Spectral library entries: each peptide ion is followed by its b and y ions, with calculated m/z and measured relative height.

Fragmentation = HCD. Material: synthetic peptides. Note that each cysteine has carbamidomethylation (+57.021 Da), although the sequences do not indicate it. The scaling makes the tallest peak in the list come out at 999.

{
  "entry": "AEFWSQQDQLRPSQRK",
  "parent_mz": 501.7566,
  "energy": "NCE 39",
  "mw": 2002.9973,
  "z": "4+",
  "mz": [147.113, 201.087, 348.155, 386.233, 506.804, 518.305, 534.235, 564.318, 615.357, 621.267, 628.347, 692.376, 735.892, 828.932],
  "rel_int": [311, 903, 260, 112, 854, 35, 68, 999, 535, 37, 756, 220, 919, 128],
  "assignment": ["y1", "b2", "b3", "y6++", "y8++", "y4", "b4", "y9++", "y5", "b5", "y10++", "y11++", "y12++", "y13++"]
}

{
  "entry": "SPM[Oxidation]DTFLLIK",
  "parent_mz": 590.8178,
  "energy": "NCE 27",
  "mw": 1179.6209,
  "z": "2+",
  "mz": [147.113, 185.092, 260.197, 332.127, 373.281, 447.154, 486.365, 498.775, 547.302, 548.202, 633.433, 695.271, 734.481, 808.355, 849.508, 921.439, 996.543, 1034.523, 1093.596],
  "rel_int": [204, 138, 164, 14, 89, 51, 44, 122, 999, 26, 63, 24, 92, 63, 175, 74, 171, 24, 9],
  "assignment": ["y1", "b2", "y2", "b3", "y3", "b4", "y4", "y8++", "y9++", "b5", "y5", "b6", "y6", "b7", "y7", "b8", "y8", "b9", "y9"]
}

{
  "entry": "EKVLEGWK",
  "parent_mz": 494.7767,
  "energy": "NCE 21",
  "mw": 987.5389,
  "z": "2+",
  "mz": [147.113, 258.145, 333.192, 357.213, 366.208, 390.214, 430.255, 470.297, 519.256, 599.340, 632.340, 656.361, 731.409, 842.441, 859.504],
  "rel_int": [189, 130, 37, 250, 15, 395, 448, 60, 390, 58, 606, 8, 999, 66, 11],
  "assignment": ["y1", "b2", "y2", "b3", "y6++", "y3", "y7++", "b4", "y4", "b5", "y5", "b6", "y6", "b7", "y7"]
}

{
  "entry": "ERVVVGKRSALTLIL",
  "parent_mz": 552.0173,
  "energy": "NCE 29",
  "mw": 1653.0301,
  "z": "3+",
  "mz": [132.102, 245.186, 286.151, 292.182, 358.270, 385.219, 462.791, 484.288, 506.307, 541.825, 583.356, 598.367, 640.378, 648.891, 705.433, 761.975],
  "rel_int": [104, 90, 3, 2, 2, 2, 5, 7, 2, 5, 5, 31, 70, 137, 999, 274],
  "assignment": ["y1", "y2", "b2", "b5++", "y3", "b3", "b8++", "b4", "b9++", "b10++", "b5", "b11++", "b6", "b12++", "b13++", "b14++"]
}

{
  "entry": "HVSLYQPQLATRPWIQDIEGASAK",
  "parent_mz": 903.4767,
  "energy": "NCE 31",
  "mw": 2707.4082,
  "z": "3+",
  "mz": [147.113, 218.150, 237.135, 305.182, 324.167, 376.219, 413.216, 433.241, 437.251, 477.246, 533.788, 562.283, 600.314, 675.367, 697.881, 728.373, 735.889, 786.412, 790.394, 821.931, 839.447, 878.473, 895.989, 918.453, 942.502, 953.484, 960.018, 991.029, 1017.531, 1031.537, 1055.058, 1066.568, 1074.073, 1136.590, 1137.605, 1138.595, 1167.105, 1193.132, 1202.624, 1217.616, 1236.648, 1238.653, 1246.140, 1281.659, 1286.182, 1314.669, 1470.770, 1642.855, 1677.886, 1755.939, 1883.997, 1981.050],
  "rel_int": [138, 122, 999, 224, 125, 69, 5, 216, 89, 12, 13, 103, 109, 126, 18, 165, 6, 14, 35, 20, 23, 19, 20, 33, 18, 15, 13, 399, 56, 19, 62, 8, 20, 115, 86, 17, 13, 44, 12, 6, 441, 9, 10, 8, 70, 48, 8, 21, 18, 10, 6, 59],
  "assignment": ["y1", "y2", "b2", "y3", "b3", "y4", "b7++", "y5", "b4", "b8++", "b9++", "y6", "b5", "y7", "b12++", "b6", "y13++", "y14++", "y8", "y15++", "b14++", "y16++", "b15++", "y9", "y17++", "b8", "b16++", "y18++", "b17++", "y10", "y19++", "b9", "b18++", "y20++", "b10", "b19++", "b20++", "y21++", "b21++", "y11", "y22++", "b11", "b22++", "b23++", "y23++", "y12", "y13", "y15", "b14", "y16", "y17", "y18"]
}

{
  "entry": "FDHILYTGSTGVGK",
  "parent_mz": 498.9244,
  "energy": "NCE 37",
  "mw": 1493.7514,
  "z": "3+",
  "mz": [147.113, 204.134, 231.140, 257.126, 263.103, 274.656, 303.203, 313.668, 353.690, 360.224, 400.162, 445.724, 461.272, 513.246, 548.304, 548.306, 605.325, 626.330, 706.373, 789.393, 869.436, 890.441, 982.520],
  "rel_int": [144, 648, 21, 12, 20, 9, 165, 7, 10, 433, 999, 7, 270, 568, 232, 232, 526, 346, 200, 75, 19, 4, 5],
  "assignment": ["y1", "y2", "y5++", "b4++", "b2", "y6++", "y3", "b5++", "y8++", "y4", "b3", "b7++", "y5", "b4", "y6", "y11++", "y7", "b5", "y8", "b6", "y9", "b7", "y10"]
}

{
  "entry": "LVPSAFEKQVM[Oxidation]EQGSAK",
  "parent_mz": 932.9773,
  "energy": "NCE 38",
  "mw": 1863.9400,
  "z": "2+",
  "mz": [147.113, 213.160, 218.150, 305.182, 362.203, 490.262, 561.285, 619.305, 625.806, 699.340, 734.859, 752.379, 766.340, 778.375, 826.901, 865.408, 993.467, 1000.546, 1121.562, 1250.604, 1397.673, 1652.795],
  "rel_int": [605, 444, 604, 521, 999, 662, 149, 746, 72, 229, 84, 195, 516, 257, 830, 562, 508, 135, 480, 285, 176, 68],
  "assignment": ["y1", "b2", "y2", "y3", "y4", "y5", "y10++", "y6", "y11++", "y12++", "y13++", "b13++", "y7", "y14++", "y15++", "y8", "y9", "b9", "y10", "y11", "y12", "y15"]
}

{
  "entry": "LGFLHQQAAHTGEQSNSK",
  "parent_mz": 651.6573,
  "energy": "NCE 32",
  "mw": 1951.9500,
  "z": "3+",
  "mz": [147.113, 171.113, 234.145, 318.181, 348.188, 412.724, 431.265, 435.220, 494.228, 529.747, 552.291, 563.278, 565.265, 568.324, 602.815, 629.295, 631.325, 692.321, 693.324, 695.847, 696.383, 749.342, 759.876, 761.853, 803.392, 818.395, 824.441, 850.390, 860.414, 891.930, 895.478, 903.930, 920.440, 966.516, 987.449, 1058.486, 1129.523, 1257.582, 1385.640],
  "rel_int": [190, 150, 244, 529, 112, 51, 29, 183, 294, 55, 215, 112, 117, 207, 112, 97, 37, 91, 252, 120, 176, 554, 149, 999, 89, 301, 104, 864, 135, 81, 200, 72, 225, 433, 240, 108, 102, 58, 36],
  "assignment": ["y1", "b2", "y2", "b3", "y3", "b7++", "b4", "y4", "y9++", "y10++", "b10++", "y5", "y11++", "b5", "b11++", "y12++", "b12++", "y6", "y13++", "b13++", "b6", "y7", "b14++", "y14++", "b15++", "y15++", "b7", "y8", "b16++", "y16++", "b8", "b17++", "y17++", "b9", "y9", "y10", "y11", "y12", "y13"]
}

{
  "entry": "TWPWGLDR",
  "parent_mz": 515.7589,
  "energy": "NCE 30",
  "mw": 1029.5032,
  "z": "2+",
  "mz": [175.119, 288.134, 290.146, 323.669, 372.195, 385.187, 403.230, 460.251, 465.235, 646.331, 743.383],
  "rel_int": [63, 234, 2, 2, 631, 3, 6, 162, 15, 161, 999],
  "assignment": ["y1", "b2", "y2", "y5++", "y6++", "b3", "y3", "y4", "y7++", "y5", "y6"]
}

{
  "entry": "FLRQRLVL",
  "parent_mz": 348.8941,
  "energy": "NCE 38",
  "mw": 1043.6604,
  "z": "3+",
  "mz": [132.102, 231.170, 261.160, 351.214, 392.761, 407.756, 417.261, 449.303, 500.355, 545.319, 628.414, 701.421, 814.505],
  "rel_int": [226, 28, 37, 999, 297, 78, 78, 142, 24, 55, 60, 10, 24],
  "assignment": ["y1", "y2", "b2", "b5++", "y6++", "b6++", "b3", "y7++", "y4", "b4", "y5", "b5", "b6"]
}

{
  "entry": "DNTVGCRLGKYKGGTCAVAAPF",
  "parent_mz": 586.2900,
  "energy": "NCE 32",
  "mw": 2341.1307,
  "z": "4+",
  "mz": [166.086, 230.077, 263.139, 331.125, 334.176, 430.193, 589.947, 613.626, 619.315, 646.649, 670.328, 671.345, 685.350, 696.856, 804.402, 919.935, 969.470, 1004.988, 1006.514],
  "rel_int": [171, 170, 999, 109, 25, 18, 19, 34, 17, 30, 30, 22, 16, 19, 70, 225, 76, 107, 19],
  "assignment": ["y1", "b2", "y2", "b3", "y3", "b4", "b16+++", "b17+++", "y17+++", "b18+++", "b19+++", "y19+++", "y13++", "b12++", "b15++", "b17++", "b18++", "b19++", "y19++"]
}

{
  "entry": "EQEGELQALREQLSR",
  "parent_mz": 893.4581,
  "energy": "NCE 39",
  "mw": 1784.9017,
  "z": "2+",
  "mz": [175.119, 258.108, 262.151, 375.235, 387.151, 444.173, 451.264, 486.783, 503.294, 550.812, 573.215, 607.354, 632.336, 671.875, 700.386, 764.908, 828.937, 1154.580, 1213.701, 1283.623, 1399.765, 1611.797],
  "rel_int": [999, 541, 245, 151, 76, 88, 65, 114, 371, 86, 82, 461, 387, 48, 652, 83, 285, 104, 41, 79, 52, 57],
  "assignment": ["y1", "b2", "y2", "y3", "b3", "b4", "y7++", "y8++", "y4", "y9++", "b5", "y10++", "y5", "y11++", "y12++", "y13++", "y14++", "b10", "y10", "b11", "y12", "b14"]
}

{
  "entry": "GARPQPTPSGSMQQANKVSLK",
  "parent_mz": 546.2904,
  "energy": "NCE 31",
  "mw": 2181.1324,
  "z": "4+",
  "mz": [129.066, 147.113, 255.643, 260.197, 285.167, 304.169, 344.721, 347.229, 354.693, 382.220, 446.297, 492.261, 510.278, 573.819, 574.392, 617.335, 645.845, 688.435, 689.361, 708.379, 737.888, 788.412, 887.531, 1015.589, 1146.630],
  "rel_int": [22, 144, 78, 319, 70, 92, 10, 90, 315, 25, 33, 195, 654, 18, 14, 29, 108, 36, 173, 108, 999, 23, 40, 24, 14],
  "assignment": ["b2", "y1", "b5++", "y2", "b3", "b6++", "y6++", "y3", "b7++", "b4", "y4", "y14+++", "b5", "y10++", "y5", "y11++", "y12++", "y6", "y13++", "b7", "y14++", "y15++", "y8", "y9", "y10"]
}